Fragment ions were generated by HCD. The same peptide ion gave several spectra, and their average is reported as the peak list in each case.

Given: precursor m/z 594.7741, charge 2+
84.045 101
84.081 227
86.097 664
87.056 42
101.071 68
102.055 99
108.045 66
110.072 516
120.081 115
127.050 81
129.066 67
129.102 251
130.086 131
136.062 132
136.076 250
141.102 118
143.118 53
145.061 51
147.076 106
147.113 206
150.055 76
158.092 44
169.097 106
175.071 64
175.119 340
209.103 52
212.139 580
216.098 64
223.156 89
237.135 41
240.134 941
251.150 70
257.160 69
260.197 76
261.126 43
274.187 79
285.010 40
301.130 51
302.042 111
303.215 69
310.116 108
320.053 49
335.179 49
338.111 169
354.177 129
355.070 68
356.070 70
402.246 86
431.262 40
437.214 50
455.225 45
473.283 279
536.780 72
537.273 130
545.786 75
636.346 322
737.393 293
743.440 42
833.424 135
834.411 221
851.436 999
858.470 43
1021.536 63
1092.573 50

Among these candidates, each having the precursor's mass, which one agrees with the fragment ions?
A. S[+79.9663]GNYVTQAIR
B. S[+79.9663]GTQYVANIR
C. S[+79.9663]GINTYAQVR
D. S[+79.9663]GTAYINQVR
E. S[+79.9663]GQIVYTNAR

C, that is, S[+79.9663]GINTYAQVR. Matched b and y ions stand at 2 for A, 4 for B, 9 for C, 4 for D and 2 for E.

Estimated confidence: 0.99
Assignments: [(175.119, "y1"), (274.187, "y2"), (402.246, "y3"), (473.283, "y4"), (636.346, "y5"), (737.393, "y6"), (851.436, "y7"), (1021.536, "y9"), (338.111, "b3"), (158.092, "y1-NH3"), (257.160, "y2-NH3"), (833.424, "y7-H2O"), (834.411, "y7-NH3"), (127.050, "b2-H3PO4"), (240.134, "b3-H3PO4"), (354.177, "b4-H3PO4"), (455.225, "b5-H3PO4"), (310.116, "a3"), (545.786, "p-H3PO4++"), (216.098, "int NT"), (84.045, "imm. Q-NH3"), (86.097, "imm. L/I"), (87.056, "imm. N"), (101.071, "imm. Q"), (136.076, "imm. Y")]